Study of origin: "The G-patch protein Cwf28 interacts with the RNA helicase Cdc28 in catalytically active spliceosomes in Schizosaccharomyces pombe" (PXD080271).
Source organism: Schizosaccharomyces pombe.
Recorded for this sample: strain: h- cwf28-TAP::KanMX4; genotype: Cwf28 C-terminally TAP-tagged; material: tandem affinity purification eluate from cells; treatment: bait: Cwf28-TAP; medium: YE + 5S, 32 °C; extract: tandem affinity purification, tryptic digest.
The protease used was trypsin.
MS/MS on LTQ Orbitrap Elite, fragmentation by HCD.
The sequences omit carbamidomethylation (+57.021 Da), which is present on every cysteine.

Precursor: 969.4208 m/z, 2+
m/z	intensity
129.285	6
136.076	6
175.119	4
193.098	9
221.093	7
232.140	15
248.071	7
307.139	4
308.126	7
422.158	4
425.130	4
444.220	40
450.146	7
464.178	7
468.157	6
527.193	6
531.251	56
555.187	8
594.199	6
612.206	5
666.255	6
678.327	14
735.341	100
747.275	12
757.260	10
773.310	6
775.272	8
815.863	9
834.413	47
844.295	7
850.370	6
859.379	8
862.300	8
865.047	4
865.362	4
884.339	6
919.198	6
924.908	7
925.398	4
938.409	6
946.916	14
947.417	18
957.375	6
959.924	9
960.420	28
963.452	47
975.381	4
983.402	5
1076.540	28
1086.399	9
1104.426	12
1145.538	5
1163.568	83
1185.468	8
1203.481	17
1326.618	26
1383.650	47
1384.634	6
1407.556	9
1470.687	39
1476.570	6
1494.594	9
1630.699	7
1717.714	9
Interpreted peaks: [(735.341, "y7+"), (1163.568, "y11+"), (531.251, "y5+"), (1383.650, "y13+"), (834.413, "y8+"), (963.452, "y9+"), (444.220, "y4+"), (1470.687, "y14+"), (960.420, "precursor-H2O++"), (1076.540, "y10+"), (1326.618, "y12+"), (1203.481, "b11+"), (232.140, "y2+"), (678.327, "y6+"), (1104.426, "b10+"), (747.275, "a7+"), (757.260, "b7-H2O+"), (1494.594, "b14+"), (815.863, "y15++"), (193.098, "a2+"), (1086.399, "b10-H2O+"), (862.300, "b8+"), (555.187, "b5+"), (859.379, "y16++"), (775.272, "b7+"), (1185.468, "b11-H2O+"), (1630.699, "y15+"), (308.126, "b3+"), (248.071, "internal-SC"), (450.146, "b4-H2O+"), (221.093, "b2+"), (844.295, "b8-H2O+"), (594.199, "b6-H2O+"), (850.370, "y16-H2O++"), (136.076, "immonium Y"), (957.375, "b9-H2O+"), (468.157, "b4+"), (527.193, "a5+"), (1145.538, "y11-H2O+"), (612.206, "b6+"), (175.119, "y1+"), (975.381, "b9+")]
Interpretation: GYSCSGYSLEVGFSPDGR, probability 0.99
Molecular formula: C83H120N22O30S | Monoisotopic mass: 1936.8261 Da | Matched intensity: 84% | From protein: Pre-mRNA-processing factor 17 (prp17, O43071) | Protein positions: 482-499 | Organism: Schizosaccharomyces pombe | Order taken from the database: G1-Y2, P15-D16